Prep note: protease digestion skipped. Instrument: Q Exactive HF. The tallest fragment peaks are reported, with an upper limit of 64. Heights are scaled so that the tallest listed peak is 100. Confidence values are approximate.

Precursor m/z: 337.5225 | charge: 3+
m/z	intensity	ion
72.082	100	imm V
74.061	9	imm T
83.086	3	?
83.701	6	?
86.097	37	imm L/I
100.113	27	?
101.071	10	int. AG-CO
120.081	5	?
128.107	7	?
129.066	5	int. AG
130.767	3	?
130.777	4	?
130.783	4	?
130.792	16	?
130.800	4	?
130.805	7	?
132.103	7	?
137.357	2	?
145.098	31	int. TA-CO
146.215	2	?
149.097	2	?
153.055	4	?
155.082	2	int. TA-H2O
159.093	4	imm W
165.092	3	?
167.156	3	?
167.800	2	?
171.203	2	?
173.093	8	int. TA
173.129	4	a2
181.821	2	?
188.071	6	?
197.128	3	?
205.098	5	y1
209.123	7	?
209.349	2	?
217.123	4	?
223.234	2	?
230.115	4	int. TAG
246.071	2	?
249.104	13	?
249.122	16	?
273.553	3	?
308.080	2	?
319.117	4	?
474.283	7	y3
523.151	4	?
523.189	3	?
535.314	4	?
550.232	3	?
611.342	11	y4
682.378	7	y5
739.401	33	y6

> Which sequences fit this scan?
VTAGAHRLW
ID confidence: very high